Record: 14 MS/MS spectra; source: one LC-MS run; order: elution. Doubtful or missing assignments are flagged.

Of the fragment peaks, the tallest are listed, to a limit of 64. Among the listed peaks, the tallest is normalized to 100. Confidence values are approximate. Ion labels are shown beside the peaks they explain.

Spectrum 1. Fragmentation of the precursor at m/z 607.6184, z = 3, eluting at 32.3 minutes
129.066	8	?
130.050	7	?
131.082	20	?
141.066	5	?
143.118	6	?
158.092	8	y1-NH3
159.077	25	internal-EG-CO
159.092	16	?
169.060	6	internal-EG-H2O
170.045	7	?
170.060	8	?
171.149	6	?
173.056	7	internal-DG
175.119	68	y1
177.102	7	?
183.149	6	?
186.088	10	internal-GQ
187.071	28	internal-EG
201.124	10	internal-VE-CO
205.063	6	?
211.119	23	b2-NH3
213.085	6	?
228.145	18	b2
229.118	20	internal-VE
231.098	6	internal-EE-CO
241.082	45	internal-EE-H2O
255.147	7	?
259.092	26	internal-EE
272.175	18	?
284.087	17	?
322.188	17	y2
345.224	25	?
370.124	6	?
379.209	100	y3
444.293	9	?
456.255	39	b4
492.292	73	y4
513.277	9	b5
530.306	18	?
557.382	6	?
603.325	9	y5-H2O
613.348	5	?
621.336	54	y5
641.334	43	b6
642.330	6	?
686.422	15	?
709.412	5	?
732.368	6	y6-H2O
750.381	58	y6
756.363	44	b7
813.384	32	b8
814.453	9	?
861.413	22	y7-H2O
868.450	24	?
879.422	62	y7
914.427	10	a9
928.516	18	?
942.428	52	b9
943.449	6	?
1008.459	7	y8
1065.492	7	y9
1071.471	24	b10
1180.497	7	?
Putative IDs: {"ARVEGQDGEEEELGFR": "99%"}
Monoisotopic mass: 1819.8337 Da
Bond coverage: 13 of 15

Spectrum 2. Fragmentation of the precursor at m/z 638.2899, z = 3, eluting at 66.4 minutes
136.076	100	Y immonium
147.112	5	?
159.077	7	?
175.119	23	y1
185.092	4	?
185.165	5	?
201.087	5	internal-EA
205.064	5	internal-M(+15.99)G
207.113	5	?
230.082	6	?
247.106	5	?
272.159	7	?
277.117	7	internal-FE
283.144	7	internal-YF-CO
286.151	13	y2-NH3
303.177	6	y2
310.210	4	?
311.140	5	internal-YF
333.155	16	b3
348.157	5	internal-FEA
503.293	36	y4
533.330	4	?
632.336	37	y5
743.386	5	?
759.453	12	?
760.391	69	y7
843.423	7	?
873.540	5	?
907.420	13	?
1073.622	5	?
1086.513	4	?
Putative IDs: {"FGQYFEAYM(+15.99)GAESIQR": "90%"}
Monoisotopic mass: 1911.8461 Da
Bond coverage: 6 of 15

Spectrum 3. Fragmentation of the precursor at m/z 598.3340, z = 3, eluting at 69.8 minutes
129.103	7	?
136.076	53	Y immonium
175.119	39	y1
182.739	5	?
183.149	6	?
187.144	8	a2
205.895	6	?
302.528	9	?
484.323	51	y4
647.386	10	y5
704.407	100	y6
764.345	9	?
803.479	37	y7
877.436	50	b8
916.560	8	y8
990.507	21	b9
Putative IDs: {"ITWHGPGQLVGYPIVR": "90%"}
Monoisotopic mass: 1791.9784 Da
Bond coverage: 6 of 15

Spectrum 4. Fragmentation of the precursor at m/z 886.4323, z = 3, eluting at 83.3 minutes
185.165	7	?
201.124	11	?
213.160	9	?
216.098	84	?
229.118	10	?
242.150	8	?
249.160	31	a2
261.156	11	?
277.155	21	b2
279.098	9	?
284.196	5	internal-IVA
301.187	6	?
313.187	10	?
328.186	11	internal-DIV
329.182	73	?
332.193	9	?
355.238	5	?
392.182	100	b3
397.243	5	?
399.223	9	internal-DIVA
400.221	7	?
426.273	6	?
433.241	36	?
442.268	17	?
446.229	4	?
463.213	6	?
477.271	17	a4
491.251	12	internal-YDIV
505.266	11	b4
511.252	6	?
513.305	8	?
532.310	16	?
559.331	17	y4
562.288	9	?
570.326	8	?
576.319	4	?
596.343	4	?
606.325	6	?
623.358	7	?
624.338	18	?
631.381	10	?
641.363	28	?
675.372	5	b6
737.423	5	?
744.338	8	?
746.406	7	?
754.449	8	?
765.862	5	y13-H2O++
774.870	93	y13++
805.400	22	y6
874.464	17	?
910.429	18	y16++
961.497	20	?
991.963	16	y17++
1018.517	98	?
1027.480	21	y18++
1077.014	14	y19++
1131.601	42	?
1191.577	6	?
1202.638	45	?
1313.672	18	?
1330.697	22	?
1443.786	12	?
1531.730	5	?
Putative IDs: {"LYDIVAYGVDPETSTIDMDEVRR": "90%"}
Monoisotopic mass: 2656.2690 Da
Bond coverage: 9 of 22
Likely co-fragmented peptide: TNILQAIGSGADVVTANK [z=2] - 216.10 -> b2 | 261.16 -> y2 | 329.18 -> b3 | 332.19 -> y3 | 433.24 -> y4 | 442.27 -> b4 | 532.31 -> y5 | 570.33 -> b5 | 631.38 -> y6 | 641.36 -> b6 | 746.41 -> y7 | 754.45 -> b7 | 874.46 -> y9 | 961.50 -> y10 | 1018.52 -> y11 | 1131.60 -> y12 | 1202.64 -> y13 | 1330.70 -> y14 | 1443.79 -> y15

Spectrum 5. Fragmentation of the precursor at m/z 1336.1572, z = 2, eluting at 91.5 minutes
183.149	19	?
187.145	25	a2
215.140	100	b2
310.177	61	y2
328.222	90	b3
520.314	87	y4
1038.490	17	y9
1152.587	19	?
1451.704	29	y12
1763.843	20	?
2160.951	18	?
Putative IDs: {"TLIIADEDSYVHYIEGC(+57.02)TAPIYK": "90%"}
Monoisotopic mass: 2670.2887 Da
Bond coverage: 6 of 22

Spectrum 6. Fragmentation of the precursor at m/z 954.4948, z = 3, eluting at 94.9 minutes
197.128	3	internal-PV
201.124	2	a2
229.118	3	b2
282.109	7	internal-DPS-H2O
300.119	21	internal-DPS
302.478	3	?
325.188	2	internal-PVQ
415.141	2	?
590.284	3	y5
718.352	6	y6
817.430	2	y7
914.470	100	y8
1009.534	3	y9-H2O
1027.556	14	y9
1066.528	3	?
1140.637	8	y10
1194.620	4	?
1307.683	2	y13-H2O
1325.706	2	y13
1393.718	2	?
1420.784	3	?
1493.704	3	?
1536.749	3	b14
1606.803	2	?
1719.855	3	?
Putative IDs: {"LDPSDPEELRAAIEGGALLPVQSEAQR": "90%"}
Monoisotopic mass: 2860.4567 Da
Bond coverage: 8 of 26

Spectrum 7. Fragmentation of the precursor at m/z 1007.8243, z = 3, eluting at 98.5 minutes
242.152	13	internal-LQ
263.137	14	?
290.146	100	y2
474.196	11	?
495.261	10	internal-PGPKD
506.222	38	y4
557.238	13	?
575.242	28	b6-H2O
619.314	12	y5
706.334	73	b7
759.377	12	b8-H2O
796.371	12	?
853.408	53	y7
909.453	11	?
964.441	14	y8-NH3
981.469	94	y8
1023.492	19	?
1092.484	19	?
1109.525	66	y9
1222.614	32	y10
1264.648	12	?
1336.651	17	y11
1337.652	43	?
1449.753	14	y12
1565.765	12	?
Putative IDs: {"TTFDGAIAPGPKDWDINLQQFSITDDR": "90%"}
Monoisotopic mass: 3020.4516 Da
Bond coverage: 10 of 26

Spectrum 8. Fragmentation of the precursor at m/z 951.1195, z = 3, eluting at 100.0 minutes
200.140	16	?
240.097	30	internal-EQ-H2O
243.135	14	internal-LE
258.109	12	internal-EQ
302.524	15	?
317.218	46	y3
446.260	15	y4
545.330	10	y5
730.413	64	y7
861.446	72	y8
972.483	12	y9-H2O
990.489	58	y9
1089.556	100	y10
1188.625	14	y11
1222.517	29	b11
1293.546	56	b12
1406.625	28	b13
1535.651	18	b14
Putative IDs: {"MTTTSHFDSVDALEQVVEMGQVEGIK": "90%"}
Monoisotopic mass: 2850.3416 Da
Bond coverage: 12 of 25

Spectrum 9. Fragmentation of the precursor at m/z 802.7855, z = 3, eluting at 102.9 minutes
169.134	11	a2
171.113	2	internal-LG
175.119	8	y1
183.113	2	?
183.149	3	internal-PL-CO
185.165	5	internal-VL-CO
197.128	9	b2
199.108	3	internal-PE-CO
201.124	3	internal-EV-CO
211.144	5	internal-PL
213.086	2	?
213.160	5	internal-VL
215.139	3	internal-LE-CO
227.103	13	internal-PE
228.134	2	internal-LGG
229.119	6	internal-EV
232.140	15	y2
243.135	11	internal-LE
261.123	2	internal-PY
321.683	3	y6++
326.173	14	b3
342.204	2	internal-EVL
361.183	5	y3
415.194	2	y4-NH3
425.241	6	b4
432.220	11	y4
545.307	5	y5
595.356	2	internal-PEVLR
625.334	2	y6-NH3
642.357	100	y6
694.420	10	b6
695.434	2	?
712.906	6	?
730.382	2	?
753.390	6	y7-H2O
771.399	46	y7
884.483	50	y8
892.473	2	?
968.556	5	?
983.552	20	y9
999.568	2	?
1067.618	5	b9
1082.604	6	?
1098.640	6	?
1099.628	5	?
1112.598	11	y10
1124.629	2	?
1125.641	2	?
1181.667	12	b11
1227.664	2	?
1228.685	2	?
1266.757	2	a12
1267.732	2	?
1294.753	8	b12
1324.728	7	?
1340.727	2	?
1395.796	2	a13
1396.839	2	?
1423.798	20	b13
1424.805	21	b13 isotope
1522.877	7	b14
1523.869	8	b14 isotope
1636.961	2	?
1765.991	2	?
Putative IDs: {"VPEVLRPYLGGLEVIEPLAEGR": "99%"}
Monoisotopic mass: 2405.3318 Da
Bond coverage: 16 of 21

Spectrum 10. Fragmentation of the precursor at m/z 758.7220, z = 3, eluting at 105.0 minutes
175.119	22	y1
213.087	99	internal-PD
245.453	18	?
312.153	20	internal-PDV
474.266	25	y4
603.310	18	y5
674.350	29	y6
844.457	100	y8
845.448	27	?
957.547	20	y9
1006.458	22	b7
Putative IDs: {"FHWIM(+15.99)FQPDVIGLAEGIER": "90%"}
Monoisotopic mass: 2273.1303 Da
Bond coverage: 7 of 18

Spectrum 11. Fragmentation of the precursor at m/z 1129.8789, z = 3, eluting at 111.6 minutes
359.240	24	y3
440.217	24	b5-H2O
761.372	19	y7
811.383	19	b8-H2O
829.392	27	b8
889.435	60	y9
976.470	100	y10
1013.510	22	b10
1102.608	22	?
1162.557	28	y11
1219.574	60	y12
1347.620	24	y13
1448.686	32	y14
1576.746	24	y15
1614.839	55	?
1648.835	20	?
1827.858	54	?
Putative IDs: {"EGGLTLEEIASGPASAAWAQTQGWSGATGEDLAR": "90%"}
Monoisotopic mass: 3386.6015 Da
Bond coverage: 11 of 33

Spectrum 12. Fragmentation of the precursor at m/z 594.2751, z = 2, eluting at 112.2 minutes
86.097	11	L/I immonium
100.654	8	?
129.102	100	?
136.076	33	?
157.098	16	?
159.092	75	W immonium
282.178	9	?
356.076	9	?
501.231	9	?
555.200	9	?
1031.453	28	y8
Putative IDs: {"RLPDDWDDR": "60%"}

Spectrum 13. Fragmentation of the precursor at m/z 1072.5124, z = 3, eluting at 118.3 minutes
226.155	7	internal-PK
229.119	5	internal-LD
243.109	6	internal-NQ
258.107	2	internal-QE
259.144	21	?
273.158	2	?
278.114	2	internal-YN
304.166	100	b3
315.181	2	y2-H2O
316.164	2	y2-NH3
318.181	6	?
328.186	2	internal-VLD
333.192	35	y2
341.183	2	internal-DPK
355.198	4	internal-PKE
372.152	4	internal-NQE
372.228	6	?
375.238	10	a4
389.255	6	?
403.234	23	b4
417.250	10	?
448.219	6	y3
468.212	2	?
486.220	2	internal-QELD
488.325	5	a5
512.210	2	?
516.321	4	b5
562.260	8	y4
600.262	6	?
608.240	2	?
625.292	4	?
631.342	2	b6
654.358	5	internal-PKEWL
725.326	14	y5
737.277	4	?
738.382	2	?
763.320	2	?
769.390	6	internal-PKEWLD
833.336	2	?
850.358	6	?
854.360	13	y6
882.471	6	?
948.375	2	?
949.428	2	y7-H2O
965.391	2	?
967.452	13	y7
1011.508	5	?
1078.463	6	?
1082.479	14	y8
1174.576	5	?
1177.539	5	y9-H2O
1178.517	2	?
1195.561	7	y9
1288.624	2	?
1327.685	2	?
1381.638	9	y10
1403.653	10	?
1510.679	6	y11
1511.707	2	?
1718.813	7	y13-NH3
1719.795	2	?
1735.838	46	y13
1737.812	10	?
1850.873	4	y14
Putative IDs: {"GFVVLDSYNQELDPKEWLDIEYNDWK": "99%"}
Monoisotopic mass: 3214.5135 Da
Bond coverage: 16 of 25

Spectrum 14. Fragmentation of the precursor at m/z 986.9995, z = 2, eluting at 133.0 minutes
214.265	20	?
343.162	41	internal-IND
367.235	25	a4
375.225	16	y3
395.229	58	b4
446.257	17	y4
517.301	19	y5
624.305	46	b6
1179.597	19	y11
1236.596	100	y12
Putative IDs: {"(-17.03)-QVAINDIGSAEDFLAAVEK": "90%"}
Monoisotopic mass: 1971.9789 Da
Bond coverage: 7 of 18

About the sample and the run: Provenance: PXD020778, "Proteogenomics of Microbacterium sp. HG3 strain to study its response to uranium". Sampled organism(s): Microbacterium sp. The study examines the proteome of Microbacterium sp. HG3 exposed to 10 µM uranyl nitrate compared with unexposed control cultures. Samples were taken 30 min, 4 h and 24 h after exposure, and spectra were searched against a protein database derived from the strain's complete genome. Experimental condition: strain: HG3. enzyme=trypsin. Measurements were performed with Q Exactive HF as the instrument.